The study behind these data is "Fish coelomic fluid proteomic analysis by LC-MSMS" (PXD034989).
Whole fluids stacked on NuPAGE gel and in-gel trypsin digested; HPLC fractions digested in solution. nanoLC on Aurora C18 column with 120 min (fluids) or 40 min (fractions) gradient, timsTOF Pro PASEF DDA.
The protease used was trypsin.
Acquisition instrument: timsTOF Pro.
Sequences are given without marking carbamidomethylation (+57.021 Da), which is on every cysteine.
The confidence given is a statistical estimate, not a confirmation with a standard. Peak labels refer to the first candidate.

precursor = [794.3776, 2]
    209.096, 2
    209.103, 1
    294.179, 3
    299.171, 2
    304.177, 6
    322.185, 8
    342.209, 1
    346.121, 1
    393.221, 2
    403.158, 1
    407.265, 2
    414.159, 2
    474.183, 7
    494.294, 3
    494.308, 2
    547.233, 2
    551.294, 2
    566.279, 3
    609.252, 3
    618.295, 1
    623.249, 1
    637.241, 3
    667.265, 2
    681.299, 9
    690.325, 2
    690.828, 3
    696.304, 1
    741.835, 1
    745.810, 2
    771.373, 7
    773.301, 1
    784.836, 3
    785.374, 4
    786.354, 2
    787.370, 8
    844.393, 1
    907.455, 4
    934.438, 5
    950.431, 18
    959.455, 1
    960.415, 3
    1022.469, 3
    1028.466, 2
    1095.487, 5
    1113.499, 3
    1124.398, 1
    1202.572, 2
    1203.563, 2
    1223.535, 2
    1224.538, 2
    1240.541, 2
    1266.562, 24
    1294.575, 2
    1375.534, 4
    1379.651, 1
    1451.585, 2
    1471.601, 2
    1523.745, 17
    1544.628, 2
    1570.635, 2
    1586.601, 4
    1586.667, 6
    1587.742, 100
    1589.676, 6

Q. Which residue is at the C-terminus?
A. That is lysine (K).

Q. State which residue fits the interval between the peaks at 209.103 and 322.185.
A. gap=113.082; residue=leucine or isoleucine (L/I); residue mass=113.084

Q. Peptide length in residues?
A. 14 residues long.

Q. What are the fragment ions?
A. 294.179 [y2 +FK]; 407.265 [y3 +L]; 494.294 [y4 +S]; 907.455 [y8]; 1022.469 [y9 +D]; 1266.562 [y11 +PM[+15.9949]]; 1379.651 [y12 +L]; 690.325 [y12^2]; 209.103 [b2 +HA]; 322.185 [b3 +L]; 566.279 [b5 +PM[+15.9949]]; 681.299 [b6 +D]; 1294.575 [b12]; 1202.572 [y11-CH4SO]; 304.177 [b3-H2O]; 785.374 [precursor-H2O^2]; 1587.742 [precursor]; 414.159 [int. DPNS]; 690.828 [y12^2 isotope]

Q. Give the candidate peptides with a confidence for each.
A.
1. HALPM[+15.9949]DPNSDSLFK (confident)

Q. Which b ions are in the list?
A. b2, b3, b5, b6 and b12.

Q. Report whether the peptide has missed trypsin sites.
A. None were missed.